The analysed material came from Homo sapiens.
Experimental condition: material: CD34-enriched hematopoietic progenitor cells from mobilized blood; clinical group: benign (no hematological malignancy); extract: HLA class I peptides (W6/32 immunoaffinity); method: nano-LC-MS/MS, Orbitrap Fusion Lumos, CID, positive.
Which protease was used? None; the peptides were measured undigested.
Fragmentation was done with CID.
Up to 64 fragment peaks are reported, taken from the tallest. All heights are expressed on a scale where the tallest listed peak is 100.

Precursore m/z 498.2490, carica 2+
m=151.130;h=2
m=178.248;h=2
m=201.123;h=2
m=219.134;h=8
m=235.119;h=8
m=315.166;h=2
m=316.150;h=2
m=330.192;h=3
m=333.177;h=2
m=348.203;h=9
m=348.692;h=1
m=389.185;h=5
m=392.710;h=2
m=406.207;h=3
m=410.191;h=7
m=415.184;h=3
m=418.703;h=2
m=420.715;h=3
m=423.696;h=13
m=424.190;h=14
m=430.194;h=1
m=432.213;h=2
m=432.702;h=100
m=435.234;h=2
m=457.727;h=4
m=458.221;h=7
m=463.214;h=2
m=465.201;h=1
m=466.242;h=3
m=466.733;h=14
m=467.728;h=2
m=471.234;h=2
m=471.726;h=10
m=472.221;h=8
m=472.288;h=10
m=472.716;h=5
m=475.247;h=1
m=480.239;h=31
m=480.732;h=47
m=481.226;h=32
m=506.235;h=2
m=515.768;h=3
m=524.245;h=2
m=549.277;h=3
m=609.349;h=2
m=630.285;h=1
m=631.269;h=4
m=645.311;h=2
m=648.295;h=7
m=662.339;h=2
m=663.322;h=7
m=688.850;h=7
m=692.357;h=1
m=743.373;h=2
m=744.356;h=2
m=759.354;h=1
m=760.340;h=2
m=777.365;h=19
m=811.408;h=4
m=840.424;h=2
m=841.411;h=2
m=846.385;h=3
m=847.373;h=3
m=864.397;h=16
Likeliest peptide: HPISNNNSL
Confidence in the match: 99%
PTMs: none
Chemical formula: C41H66N14O15
Calculated monoisotopic mass: 994.4832 Da
From protein: AT-rich interactive domain-containing protein 1B (ARID1B, Q8NFD5)
Protein positions: 215-223
Order taken from the database: H1-P2
What each peak is:
m=151.130;h=2 ?
m=178.248;h=2 ?
m=201.123;h=2 y2-H2O
m=219.134;h=8 y2
m=235.119;h=8 b2
m=315.166;h=2 y3-H2O
m=316.150;h=2 y3-NH3
m=330.192;h=3 b3-H2O
m=333.177;h=2 y3
m=348.203;h=9 b3
m=348.692;h=1 ?
m=389.185;h=5 b7^2
m=392.710;h=2 ?
m=406.207;h=3 ?
m=410.191;h=7 ?
m=415.184;h=3 ?
m=418.703;h=2 ?
m=420.715;h=3 ?
m=423.696;h=13 b8-H2O^2
m=424.190;h=14 b8-NH3^2
m=430.194;h=1 y4-NH3
m=432.213;h=2 ?
m=432.702;h=100 b8^2
m=435.234;h=2 b4
m=457.727;h=4 ?
m=458.221;h=7 ?
m=463.214;h=2 ?
m=465.201;h=1 ?
m=466.242;h=3 ?
m=466.733;h=14 ?
m=467.728;h=2 ?
m=471.234;h=2 ?
m=471.726;h=10 ?
m=472.221;h=8 ?
m=472.288;h=10 ?
m=472.716;h=5 ?
m=475.247;h=1 ?
m=480.239;h=31 ?
m=480.732;h=47 ?
m=481.226;h=32 ?
m=506.235;h=2 ?
m=515.768;h=3 ?
m=524.245;h=2 ?
m=549.277;h=3 b5
m=609.349;h=2 ?
m=630.285;h=1 y6-H2O
m=631.269;h=4 y6-NH3
m=645.311;h=2 b6-H2O
m=648.295;h=7 y6
m=662.339;h=2 ?
m=663.322;h=7 b6
m=688.850;h=7 ?
m=692.357;h=1 ?
m=743.373;h=2 y7-H2O
m=744.356;h=2 y7-NH3
m=759.354;h=1 b7-H2O
m=760.340;h=2 b7-NH3
m=777.365;h=19 b7
m=811.408;h=4 ?
m=840.424;h=2 y8-H2O
m=841.411;h=2 y8-NH3
m=846.385;h=3 b8-H2O
m=847.373;h=3 b8-NH3
m=864.397;h=16 b8